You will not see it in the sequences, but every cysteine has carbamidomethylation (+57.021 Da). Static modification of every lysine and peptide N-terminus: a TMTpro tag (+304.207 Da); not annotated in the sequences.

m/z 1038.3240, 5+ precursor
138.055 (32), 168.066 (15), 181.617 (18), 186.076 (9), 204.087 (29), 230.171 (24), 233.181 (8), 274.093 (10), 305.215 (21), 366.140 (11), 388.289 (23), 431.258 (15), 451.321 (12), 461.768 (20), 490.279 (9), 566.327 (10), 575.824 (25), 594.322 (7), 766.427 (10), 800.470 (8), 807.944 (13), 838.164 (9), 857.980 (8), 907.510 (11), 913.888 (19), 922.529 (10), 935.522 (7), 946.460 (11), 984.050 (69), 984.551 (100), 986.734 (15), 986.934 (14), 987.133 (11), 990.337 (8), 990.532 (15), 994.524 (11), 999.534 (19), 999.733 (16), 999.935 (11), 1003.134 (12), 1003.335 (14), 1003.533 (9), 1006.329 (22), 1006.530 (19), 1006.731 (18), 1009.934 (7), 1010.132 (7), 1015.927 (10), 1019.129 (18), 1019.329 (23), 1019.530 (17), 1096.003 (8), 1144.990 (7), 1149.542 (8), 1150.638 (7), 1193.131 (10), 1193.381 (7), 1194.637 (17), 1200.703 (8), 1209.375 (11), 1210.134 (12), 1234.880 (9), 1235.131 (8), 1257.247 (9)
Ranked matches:
#1 GS(ph)YM(ox)EVEDNRS(ph)QVETEDLILKPGVVHVIDIDRGEEK (prob. 65%)
#2 GS(ph)YM(ox)EVEDNRSQVET(ph)EDLILKPGVVHVIDIDRGEEK (prob. 25%)
From protein: Aquaporin-4 (Aqp4, P55088) | Protein positions: 275-310 | Taxon: Mus musculus
Assignments under the best match:
* 451.321 = y1
* 766.427 = y4
* 922.529 = y5
* 461.768 = y5(2+)
* 1150.638 = y7
* 575.824 = y7(2+)
* 807.944 = y11(2+)
* 935.522 = y14(2+)
* 984.050 = y15(2+)
* 800.470 = y16(3+)
* 838.164 = y17(3+)
* 431.258 = b2-H3PO4
* 594.322 = b3-H3PO4
* 490.279 = internal PGVVH
* 305.215 = tag ion
* 984.551 = y15(2+)+i

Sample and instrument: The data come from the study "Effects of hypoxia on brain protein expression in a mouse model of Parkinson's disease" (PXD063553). Organism: Mus musculus. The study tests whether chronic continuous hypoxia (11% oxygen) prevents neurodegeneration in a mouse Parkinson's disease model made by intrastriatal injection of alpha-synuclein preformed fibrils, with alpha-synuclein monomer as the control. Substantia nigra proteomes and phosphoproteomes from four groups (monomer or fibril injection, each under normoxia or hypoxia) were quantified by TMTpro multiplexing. The sample: strain: C57BL/6J; material: substantia nigra; extract: phosphopeptide enrichment (Fe-NTA); method: TMTpro multiplex, Orbitrap LC-MS/MS; mixed conditions: alpha-synuclein monomer or preformed fibril injection, normoxia (21% oxygen) or hypoxia (11% oxygen). The proteins had been digested by trypsin. Fragmentation = HCD.